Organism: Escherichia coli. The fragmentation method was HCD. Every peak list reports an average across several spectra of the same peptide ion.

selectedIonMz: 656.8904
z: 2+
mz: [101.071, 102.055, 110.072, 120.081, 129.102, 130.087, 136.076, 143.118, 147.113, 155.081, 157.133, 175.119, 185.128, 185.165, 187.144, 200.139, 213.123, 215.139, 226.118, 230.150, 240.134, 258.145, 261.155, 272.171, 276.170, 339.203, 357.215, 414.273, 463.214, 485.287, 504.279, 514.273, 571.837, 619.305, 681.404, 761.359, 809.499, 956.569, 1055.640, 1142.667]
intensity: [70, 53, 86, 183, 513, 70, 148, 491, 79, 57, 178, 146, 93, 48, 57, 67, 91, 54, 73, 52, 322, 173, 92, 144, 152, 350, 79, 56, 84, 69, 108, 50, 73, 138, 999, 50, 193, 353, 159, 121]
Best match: [Carbamidomethyl]-LSVFKPIAQPR (0.99)
Chemical formula: C61H101N17O15
Explained intensity: 71%
Backbone bonds with an ion: 7 of 10
Source protein: Phosphate acetyltransferase (pta, P0A9M8)
Location: 34-44
Protein's organism: Escherichia coli
Order not fixed by the main ion series: P6-Q9
Fragment annotation: 101.071: imm Q; 120.081: imm F; 143.118: a1+; 157.133: int IA-CO; 175.119: y1+; 185.128: int IA; 226.118: int QP; 230.150: a2+; 240.134: b2-H2O+; 258.145: b2+; 272.171: y2+; 276.170: int FK; 339.203: b3-H2O+; 357.215: b3+; 504.279: b4+; 571.837: y10++; 681.404: y6+; 809.499: y7+; 956.569: y8+; 1055.640: y9+; 1142.667: y10+